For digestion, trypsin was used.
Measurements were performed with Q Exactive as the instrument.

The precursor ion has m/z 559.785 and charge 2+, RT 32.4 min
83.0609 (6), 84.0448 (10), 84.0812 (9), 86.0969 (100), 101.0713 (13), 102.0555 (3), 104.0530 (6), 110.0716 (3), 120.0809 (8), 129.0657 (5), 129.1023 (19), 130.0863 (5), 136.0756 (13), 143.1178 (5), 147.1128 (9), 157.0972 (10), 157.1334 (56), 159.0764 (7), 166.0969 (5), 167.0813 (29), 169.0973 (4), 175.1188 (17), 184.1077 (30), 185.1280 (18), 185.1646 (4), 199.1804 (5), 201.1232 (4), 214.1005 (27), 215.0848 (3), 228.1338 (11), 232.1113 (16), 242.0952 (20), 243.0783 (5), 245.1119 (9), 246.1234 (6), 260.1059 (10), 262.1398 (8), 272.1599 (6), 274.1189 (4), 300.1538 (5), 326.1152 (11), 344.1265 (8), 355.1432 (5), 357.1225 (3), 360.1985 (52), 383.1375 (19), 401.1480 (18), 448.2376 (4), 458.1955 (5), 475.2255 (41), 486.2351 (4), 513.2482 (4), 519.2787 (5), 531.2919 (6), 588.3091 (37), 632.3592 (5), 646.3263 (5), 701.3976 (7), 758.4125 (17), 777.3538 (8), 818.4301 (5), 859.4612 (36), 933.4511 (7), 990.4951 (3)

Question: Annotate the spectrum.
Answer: 175.12 -> y1; 360.20 -> y3; 475.23 -> y4; 588.31 -> y5; 701.40 -> y6; 758.41 -> y7; 859.46 -> y8; 990.50 -> y9; 260.11 -> b2; 458.20 -> y4-NH3; 242.10 -> b2-H2O; 243.08 -> b2-NH3; 344.13 -> b3-NH3; 401.15 -> b4-NH3; 513.25 -> b5-H2O; 101.07 -> a1; 232.11 -> a2; 159.08 -> TG internal; 272.16 -> TGL internal; 84.04 -> imm. Q-NH3; 86.10 -> imm. L/I; 104.05 -> imm. M

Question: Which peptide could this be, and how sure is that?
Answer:
  QMTGLLN(+0.98)GQR - 99%

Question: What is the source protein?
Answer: Ras-like GTPase YcjX (ycjX, P76046), residues 155 to 164.

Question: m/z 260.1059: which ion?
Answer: The signal at m/z 260.1059 is annotated b2: the first 2 residues (QM), charge 1+.

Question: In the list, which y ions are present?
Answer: y1, y3, y4, y5, y6, y7, y8 and y9.

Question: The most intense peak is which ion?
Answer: The signal at m/z 86.0969 corresponds to imm. L/I, namely the immonium ion of leucine or isoleucine.